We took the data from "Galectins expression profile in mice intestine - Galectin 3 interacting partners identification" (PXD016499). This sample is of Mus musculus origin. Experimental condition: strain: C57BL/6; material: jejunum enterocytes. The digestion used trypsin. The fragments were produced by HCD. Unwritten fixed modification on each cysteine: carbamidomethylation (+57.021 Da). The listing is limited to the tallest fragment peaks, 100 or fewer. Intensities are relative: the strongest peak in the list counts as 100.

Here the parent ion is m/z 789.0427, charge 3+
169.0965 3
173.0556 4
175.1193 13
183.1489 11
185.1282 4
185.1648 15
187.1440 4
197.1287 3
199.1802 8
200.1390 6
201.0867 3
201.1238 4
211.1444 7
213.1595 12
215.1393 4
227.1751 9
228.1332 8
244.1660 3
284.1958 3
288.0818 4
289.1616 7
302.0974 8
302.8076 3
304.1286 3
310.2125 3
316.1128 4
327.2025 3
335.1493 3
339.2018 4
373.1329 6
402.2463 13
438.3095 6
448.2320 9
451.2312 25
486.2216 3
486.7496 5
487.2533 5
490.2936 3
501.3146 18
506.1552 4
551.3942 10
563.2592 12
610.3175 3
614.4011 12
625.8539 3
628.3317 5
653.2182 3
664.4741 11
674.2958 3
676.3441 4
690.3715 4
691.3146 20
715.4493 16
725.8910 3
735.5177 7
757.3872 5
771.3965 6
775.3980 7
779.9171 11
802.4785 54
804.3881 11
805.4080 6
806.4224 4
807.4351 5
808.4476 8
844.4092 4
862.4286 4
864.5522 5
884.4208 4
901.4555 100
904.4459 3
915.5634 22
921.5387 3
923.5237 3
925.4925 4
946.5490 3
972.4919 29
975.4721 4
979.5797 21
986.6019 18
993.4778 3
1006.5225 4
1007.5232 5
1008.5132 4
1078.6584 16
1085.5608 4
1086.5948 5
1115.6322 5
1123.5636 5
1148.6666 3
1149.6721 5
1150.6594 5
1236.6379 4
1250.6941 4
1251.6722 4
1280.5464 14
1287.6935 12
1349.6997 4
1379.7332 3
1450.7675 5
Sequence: LVATDGAFSMDGDIAPLQDICR [0.99]
Modified residues: only the fixed ones
Calculated mass: 2364.1090 Da
Mass error: -1.1 ppm
Intensity explained: 36%
Cleavages seen: 14 of 21
From protein: 2-amino-3-ketobutyrate coenzyme A ligase, mitochondrial (Gcat, O88986)
Interpreted peaks: y1 (175.1193) | a2 (185.1648) | b2 (213.1595) | b3 (284.1958) | int(DGD) (288.0818) | y2 (335.1493) | int(PLQ) (339.2018) | y3 (448.2320) | y7 2+ (451.2312) | y8 2+ (486.7496) | y8 2+ isotope (487.2533) | y4 (563.2592) | b7-H2O (610.3175) | b7 (628.3317) | y5-NH3 (674.2958) | y5 (691.3146) | b8-H2O (757.3872) | b8 (775.3980) | b9 (862.4286) | y7-NH3 (884.4208) | y7 (901.4555) | y8 (972.4919) | b10 (993.4778) | b13 (1280.5464)
Looks chimeric with: KPLVIIAEDVDGEALSTLVLNR [z=3] - y2 (289.1616) | y3 (402.2463) | b4 (438.3095) | y4 (501.3146) | b5 (551.3942) | y5 (614.4011) | b6 (664.4741) | y6 (715.4493) | y7 (802.4785) | b8 (864.5522) | y8 (915.5634) | b9 (979.5797) | y9 (986.6019) | b12 (1250.6941) | y12 (1287.6935) | b13 (1379.7332) | b14 (1450.7675)